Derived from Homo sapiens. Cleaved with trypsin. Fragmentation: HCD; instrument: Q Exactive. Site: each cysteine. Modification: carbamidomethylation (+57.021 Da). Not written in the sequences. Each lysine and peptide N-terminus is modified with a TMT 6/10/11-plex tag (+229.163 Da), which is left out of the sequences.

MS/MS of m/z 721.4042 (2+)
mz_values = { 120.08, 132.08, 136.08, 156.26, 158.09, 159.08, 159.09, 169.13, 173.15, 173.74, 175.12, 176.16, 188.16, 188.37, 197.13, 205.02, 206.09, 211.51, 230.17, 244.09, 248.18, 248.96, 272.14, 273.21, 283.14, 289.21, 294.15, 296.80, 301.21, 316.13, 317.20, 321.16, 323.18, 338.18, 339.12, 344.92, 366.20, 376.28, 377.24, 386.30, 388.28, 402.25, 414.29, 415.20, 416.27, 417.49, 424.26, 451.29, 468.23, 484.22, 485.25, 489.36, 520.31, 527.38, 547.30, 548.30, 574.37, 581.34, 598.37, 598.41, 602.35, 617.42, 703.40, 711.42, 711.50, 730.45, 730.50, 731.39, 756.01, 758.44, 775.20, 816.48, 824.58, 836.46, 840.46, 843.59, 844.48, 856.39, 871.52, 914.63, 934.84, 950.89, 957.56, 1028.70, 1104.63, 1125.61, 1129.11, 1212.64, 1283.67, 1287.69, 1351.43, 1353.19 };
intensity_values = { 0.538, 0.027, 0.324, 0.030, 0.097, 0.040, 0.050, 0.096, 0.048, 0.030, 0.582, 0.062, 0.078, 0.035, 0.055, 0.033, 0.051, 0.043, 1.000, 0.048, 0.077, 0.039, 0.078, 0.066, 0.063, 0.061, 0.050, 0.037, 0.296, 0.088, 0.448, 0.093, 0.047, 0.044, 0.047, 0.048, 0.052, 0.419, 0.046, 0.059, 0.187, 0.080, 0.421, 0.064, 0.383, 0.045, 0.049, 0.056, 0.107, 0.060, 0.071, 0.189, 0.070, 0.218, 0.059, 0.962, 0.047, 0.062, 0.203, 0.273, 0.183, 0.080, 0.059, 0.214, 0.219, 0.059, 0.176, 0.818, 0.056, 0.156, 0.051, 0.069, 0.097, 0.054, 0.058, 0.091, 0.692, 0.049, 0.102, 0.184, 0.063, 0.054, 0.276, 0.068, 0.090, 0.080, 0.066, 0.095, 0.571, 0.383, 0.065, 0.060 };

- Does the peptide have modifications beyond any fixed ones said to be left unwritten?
  No modification to report.

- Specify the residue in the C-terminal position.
  That is arginine (R).

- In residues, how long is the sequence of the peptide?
  Residues: 9.

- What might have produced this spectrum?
  SVWELLFYR
Confidence: near certain
Not ruled out: none in contention

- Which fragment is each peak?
  120.08 [immonium F], 136.08 [immonium Y], 158.09 [y1-NH3], 159.09 [immonium W], 175.12 [y1], 230.17 [intact tag], 289.21 [a1], 317.20 [b1], 321.16 [y2-NH3], 338.18 [y2], 388.28 [a2], 415.20 [internal-VWE], 416.27 [b2], 468.23 [y3-NH3], 485.25 [y3], 602.35 [b3], 703.40 [a4], 711.42 [y5], 731.39 [b4], 816.48 [a5], 840.46 [y6], 844.48 [b5], 957.56 [b6], 1104.63 [b7], 1125.61 [y8]

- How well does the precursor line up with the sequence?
  Calculated m/z 721.4057 implies an error of -2.1 ppm.

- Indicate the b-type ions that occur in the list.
  b1, b2, b3, b4, b5, b6 and b7.

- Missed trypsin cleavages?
  Zero missed sites.

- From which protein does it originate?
  Epiplakin (EPPK1, P58107), residues 2453 to 2461.